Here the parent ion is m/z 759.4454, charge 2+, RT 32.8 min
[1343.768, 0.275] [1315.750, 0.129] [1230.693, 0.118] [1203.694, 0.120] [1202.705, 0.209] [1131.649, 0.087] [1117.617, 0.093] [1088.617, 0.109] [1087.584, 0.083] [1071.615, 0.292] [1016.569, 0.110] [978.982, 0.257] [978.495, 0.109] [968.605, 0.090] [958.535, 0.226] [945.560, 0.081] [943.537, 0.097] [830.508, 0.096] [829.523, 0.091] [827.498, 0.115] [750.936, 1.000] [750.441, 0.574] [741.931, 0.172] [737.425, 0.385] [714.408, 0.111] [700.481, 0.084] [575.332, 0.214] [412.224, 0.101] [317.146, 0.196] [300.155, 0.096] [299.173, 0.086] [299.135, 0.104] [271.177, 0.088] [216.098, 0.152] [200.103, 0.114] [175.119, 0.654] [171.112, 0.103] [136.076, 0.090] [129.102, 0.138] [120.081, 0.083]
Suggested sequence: QAVAYREVSLLLR
Est. probability: 0.99
Calculated monoisotopic mass: 1516.8726 Da; Backbone bonds with an ion: 7 of 12; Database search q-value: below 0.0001; Protein match: ATP synthase subunit alpha (atpA, F0RHV5); Protein positions: 273-285; Taxon: Cellulophaga lytica; Neutral mass: 1516.876 Da; Order taken from the database: Q1-A2, A4-R6, V8-L10
Peak assignments:
Y immonium: 136.076
internal-AV: 171.112
y1: 175.119
b2: 200.103
a3: 271.177
b3: 299.173
y6: 700.481
precursor-H2O^2+: 750.441
precursor-NH3^2+: 750.936
y7: 829.523
y8-NH3: 968.605
b10: 1117.617
y9-NH3: 1131.649
y10-NH3: 1202.705
b11: 1230.693
b12: 1343.768

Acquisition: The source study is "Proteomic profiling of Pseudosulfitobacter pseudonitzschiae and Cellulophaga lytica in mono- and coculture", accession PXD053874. Species listed for the study: Cellulophaga lytica and Pseudosulfitobacter pseudonitzschiae. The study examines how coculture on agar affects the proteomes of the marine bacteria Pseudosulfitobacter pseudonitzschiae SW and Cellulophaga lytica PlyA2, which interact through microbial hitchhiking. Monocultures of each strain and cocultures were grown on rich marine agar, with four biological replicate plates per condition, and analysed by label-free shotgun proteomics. The sample: material: cells from agar colonies; medium: RMAR agar (1.2% agar). Digest: trypsin. The fragmentation method was HCD, and the measurements were made on Orbitrap Exploris 480.